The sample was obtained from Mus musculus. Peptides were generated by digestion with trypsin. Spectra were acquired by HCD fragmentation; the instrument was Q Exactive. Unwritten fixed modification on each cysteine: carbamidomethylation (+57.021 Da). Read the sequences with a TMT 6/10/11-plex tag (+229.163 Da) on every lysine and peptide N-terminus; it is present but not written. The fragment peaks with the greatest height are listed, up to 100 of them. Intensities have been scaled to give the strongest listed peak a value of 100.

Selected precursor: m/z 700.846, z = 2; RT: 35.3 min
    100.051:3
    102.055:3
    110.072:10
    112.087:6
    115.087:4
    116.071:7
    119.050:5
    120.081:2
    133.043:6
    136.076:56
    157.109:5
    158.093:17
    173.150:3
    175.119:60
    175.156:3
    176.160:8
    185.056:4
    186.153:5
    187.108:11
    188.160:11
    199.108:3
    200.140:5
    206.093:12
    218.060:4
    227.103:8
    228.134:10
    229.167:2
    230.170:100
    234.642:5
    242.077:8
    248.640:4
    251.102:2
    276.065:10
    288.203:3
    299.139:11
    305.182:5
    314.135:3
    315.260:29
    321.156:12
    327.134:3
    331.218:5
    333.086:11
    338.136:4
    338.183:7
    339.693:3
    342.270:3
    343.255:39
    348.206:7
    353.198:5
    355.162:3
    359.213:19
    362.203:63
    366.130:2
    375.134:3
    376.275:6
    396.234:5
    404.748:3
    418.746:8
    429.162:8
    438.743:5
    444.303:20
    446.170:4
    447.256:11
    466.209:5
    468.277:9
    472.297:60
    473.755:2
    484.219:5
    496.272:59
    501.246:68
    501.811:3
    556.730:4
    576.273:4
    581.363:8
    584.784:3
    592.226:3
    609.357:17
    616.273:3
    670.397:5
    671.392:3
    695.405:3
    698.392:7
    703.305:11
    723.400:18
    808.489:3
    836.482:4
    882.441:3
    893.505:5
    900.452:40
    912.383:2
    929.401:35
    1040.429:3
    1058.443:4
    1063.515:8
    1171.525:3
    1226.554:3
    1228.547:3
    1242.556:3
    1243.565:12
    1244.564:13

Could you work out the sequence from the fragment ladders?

Precursor record: m/z 700.846 | charge 2+ | neutral mass 1399.677 Da.

Starting from water plus a proton (19.018), the y series reads from the C-terminus:
y1 175.119: +156.101 = R
y2 338.183: +163.064 = Y
y3 501.246: +163.063 = Y
y4 616.273: +115.027 = D
y5 703.305: +87.032 = S
y7 929.401: +226.096 = maybe E + P; order not shown
y8 1058.443: +129.042 = E
MH+ - last y ion: 342.24 = L/I with the terminal +229.16

b ladder (N-terminus first), start = proton (1.007):
b1 343.255: +342.248 = L/I with the terminal +229.16
b2 472.297: +129.042 = E
b4 698.392: +226.095 = maybe E + P; order not shown
b6 900.452: +202.060 = maybe A + M, or D + S; order not shown
b7 1063.515: +163.063 = Y
Subtract the last b ion from the whole peptide (MH+, less water): 319.16 = maybe R + Y; order not shown

Result: LE<226.095>SDYYR, incomplete where a mass is shown. Read L as L or I.

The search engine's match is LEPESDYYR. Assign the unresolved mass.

226.095 Da is PE, whose residues add up to 226.095.
The whole peptide comes to 1399.682 Da, against 1399.677 measured.

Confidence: fairly confident
Ions assigned: 230.170 -> tag ion | 501.246 -> y3+ | 472.297 -> b2+ | 175.119 -> y1+ | 136.076 -> immonium Y | 900.452 -> b6+ | 343.255 -> b1+ | 929.401 -> y7+ | 315.260 -> a1+ | 444.303 -> a2+ | 158.093 -> y1-NH3+ | 321.156 -> y2-NH3+ | 703.305 -> y5+ | 299.139 -> int YY-CO | 429.162 -> int PESD | 227.103 -> int EP | 1063.515 -> b7+ | 698.392 -> b4+ | 338.183 -> y2+ | 112.087 -> immonium R-NH3 | 484.219 -> y3-NH3+ | 670.397 -> a4+ | 157.109 -> y1-H2O+ | 1058.443 -> y8+ | 592.226 -> int PESDY | 1040.429 -> y8-H2O+ | 327.134 -> int YY | 199.108 -> int EP-CO | 882.441 -> b6-H2O+ | 102.055 -> immonium E | 616.273 -> y4+ | 314.135 -> int PES | 366.130 -> int SDY